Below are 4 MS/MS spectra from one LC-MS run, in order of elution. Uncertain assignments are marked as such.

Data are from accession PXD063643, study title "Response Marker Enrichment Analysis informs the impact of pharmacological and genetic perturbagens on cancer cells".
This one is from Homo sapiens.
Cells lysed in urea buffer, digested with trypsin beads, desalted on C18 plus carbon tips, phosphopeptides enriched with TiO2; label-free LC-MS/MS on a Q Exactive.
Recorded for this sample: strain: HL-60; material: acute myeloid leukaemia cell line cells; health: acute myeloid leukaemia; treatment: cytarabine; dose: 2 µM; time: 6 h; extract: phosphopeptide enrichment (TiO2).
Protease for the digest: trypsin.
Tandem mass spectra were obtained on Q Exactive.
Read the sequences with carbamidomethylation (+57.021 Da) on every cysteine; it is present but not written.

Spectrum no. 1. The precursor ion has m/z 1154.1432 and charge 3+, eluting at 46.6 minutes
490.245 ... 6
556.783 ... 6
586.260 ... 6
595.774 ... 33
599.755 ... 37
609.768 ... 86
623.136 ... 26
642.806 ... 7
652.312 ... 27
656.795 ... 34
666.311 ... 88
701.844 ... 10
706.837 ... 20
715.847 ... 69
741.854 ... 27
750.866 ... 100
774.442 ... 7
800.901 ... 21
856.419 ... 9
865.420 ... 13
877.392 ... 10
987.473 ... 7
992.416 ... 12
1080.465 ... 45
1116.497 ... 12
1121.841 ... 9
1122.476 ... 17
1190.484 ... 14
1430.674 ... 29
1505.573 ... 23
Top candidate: no confident match

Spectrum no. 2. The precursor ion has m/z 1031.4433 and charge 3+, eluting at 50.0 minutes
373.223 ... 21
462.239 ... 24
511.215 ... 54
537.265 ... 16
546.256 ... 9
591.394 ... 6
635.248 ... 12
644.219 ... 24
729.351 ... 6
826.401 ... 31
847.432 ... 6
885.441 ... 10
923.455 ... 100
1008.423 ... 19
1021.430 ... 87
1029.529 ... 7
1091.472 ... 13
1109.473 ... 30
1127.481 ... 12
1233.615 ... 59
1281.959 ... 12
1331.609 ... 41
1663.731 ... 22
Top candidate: none found

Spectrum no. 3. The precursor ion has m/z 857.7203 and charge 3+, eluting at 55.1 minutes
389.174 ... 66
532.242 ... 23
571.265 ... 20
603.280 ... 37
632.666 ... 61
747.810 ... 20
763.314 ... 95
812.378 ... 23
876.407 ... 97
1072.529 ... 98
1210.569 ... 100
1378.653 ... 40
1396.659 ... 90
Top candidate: VM[Oxidation]TIPYQPMPASS[Phospho]PVICAGGQDR
Assignment confidence: good, 85%
Runners-up: VM[Oxidation]TIPYQPMPAS[Phospho]SPVICAGGQDR - speculative, 5%
Too few site-determining ions to place the modification firmly.
Theoretical neutral mass: 2570.1369 Da
Protein: Poly(rC)-binding protein 1 (PCBP1, Q15365)
What each peak is, taking the likeliest candidate: 532.24: y5 | 571.27: y11-H3PO4 2+ | 603.28: y6 | 747.81: y14 2+ | 763.31: y7 | 876.41: y8 | 1072.53: y10 | 1396.66: y14-H3PO4

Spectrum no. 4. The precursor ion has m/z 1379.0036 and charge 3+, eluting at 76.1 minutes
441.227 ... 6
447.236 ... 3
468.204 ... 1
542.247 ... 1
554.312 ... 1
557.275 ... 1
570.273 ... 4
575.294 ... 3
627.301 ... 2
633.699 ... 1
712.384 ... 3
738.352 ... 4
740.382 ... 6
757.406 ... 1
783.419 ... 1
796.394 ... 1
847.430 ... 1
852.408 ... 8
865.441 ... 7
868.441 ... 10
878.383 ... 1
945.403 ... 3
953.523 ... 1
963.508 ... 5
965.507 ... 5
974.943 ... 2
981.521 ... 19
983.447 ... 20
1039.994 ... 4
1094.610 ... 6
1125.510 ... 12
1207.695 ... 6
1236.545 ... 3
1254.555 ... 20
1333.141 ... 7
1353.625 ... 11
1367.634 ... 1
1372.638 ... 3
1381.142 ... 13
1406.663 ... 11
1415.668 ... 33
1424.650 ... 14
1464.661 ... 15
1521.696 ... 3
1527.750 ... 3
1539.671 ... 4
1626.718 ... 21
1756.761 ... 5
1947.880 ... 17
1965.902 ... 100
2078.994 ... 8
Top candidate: IIPTLEEGLQLPS[Phospho]PTATSQLPLESDAVECLNYQHYK
Assignment confidence: tentative, 40%
Runners-up: IIPTLEEGLQLPSPTATS[Phospho]QLPLESDAVECLNYQHYK - speculative, 15%; IIPTLEEGLQLPSPTAT[Phospho]SQLPLESDAVECLNYQHYK - speculative, 15%; IIPTLEEGLQLPSPT[Phospho]ATSQLPLESDAVECLNYQHYK - speculative, 15%
Too few site-determining ions to place the modification firmly.
Protein: Heterogeneous nuclear ribonucleoprotein K (HNRNPK, P61978)
What each peak is, taking the likeliest candidate: 447.24: y3 | 542.25: internal-PLESD | 570.27: internal-PTLEE | 575.29: y4 | 627.30: internal-PTLEEG | 738.35: y5 | 852.41: y6 | 878.38: y14 2+ | 974.94: y16-NH3 2+ | 983.45: y16 2+ | 1039.99: y17 2+ | 1094.61: b10 | 1125.51: y8 | 1207.70: b11 | 1236.55: y9-H2O | 1254.56: y9 | 1353.63: y10 | 1406.66: y11-H2O | 1415.67: y25-H3PO4 2+ | 1424.65: y11 | 1464.66: y25 2+ | 1521.70: y12-H2O | 1539.67: y12 | 1626.72: y13 | 1947.88: y16-H2O | 1965.90: y16 | 2078.99: y17